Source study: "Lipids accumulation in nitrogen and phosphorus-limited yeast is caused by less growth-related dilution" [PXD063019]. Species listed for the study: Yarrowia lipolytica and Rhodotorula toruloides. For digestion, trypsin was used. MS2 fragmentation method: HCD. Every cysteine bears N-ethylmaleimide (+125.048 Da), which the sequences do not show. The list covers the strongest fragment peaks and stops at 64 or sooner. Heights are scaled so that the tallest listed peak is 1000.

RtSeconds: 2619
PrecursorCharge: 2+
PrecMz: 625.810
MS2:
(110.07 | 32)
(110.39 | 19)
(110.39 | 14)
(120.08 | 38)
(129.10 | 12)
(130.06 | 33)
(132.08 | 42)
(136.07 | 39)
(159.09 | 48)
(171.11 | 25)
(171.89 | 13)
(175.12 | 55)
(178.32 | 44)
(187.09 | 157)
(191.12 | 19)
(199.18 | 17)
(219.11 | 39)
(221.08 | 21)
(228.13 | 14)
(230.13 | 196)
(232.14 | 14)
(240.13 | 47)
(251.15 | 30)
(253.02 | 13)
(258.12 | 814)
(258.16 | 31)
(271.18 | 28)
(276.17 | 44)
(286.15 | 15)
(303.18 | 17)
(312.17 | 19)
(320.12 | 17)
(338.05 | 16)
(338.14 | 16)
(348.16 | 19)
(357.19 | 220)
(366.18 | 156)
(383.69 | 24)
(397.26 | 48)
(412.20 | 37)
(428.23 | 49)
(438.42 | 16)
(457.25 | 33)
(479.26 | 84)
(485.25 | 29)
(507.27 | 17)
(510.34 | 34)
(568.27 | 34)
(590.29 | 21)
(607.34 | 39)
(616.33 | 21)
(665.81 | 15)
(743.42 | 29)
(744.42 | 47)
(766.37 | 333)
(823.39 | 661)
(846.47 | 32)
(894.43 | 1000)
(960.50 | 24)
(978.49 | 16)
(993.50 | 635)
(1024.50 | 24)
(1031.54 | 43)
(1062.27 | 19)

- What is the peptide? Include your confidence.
  AWVAGPTYETR, 0.99

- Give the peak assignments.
  Imm-Y (136.07), Imm-W (159.09), internal VA (171.11), y(1) (175.12), internal VAG (228.13), a(2) (230.13), b(2) (258.12), y(2)-H2O (258.16), y(2) (276.17), internal WV (286.15), b(3) (357.19), y(6)(2+) (383.69), y(7)(2+) (412.20), b(4) (428.23), a(5) (457.25), b(5) (485.25), y(4) (568.27), y(10)(2+) (590.29), y(6) (766.37), y(7) (823.39), y(8) (894.43), y(9) (993.50)

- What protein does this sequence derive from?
  purine-nucleoside phosphorylase (AAT19DRAFT_16276, A0A2T0A691, Rhodotorula toruloides), residues 240 to 250 (other genes whose proteins hold it: 3).

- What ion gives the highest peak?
  m/z 894.43, ion y(8), the last 8 residues (AGPTYETR), charge 1+.

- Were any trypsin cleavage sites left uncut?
  Missed cleavages: none.